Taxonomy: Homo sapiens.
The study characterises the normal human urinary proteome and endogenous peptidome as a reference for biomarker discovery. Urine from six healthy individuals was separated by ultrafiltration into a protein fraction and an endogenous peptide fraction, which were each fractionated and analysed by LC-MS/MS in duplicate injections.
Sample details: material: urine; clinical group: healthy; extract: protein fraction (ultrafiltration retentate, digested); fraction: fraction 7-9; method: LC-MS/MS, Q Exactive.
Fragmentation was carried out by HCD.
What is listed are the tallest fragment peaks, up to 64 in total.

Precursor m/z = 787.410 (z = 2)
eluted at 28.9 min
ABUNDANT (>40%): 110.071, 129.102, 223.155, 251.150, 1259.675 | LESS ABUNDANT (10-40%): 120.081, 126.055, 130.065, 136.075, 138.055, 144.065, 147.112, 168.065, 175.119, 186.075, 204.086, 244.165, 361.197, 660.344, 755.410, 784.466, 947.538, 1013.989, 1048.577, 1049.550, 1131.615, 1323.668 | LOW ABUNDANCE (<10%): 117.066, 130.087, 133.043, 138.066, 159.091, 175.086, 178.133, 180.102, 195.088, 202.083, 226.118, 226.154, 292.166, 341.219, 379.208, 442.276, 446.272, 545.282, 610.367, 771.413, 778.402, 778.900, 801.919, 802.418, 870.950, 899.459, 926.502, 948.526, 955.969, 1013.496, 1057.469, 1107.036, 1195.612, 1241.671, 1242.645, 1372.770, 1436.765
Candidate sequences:
1) HIQM[Oxidation]TYPLQGLTR (prob. 0.99)
Mods: oxidation on M4
Theoretical neutral mass: 1572.8082 Da
Intensity explained: 48%
Protein: Cell adhesion molecule 1 (CADM1, Q9BY67)
Observed mass: 1572.805 Da
Identified fragments:
a2 223.155
H immonium 110.071
b2 251.150
y11-CH4SO 1259.675
y7 784.466
Y immonium 136.075
b3-H2O 361.197
precursor-CH4SO(2+) 755.410
y1 175.119
y11 1323.668
y10-CH4SO 1131.615
y9 1048.577
y10 1195.612
y4 446.272
precursor-NH3(2+) 778.900
b3 379.208
y12 1436.765
precursor-H2O(2+) 778.402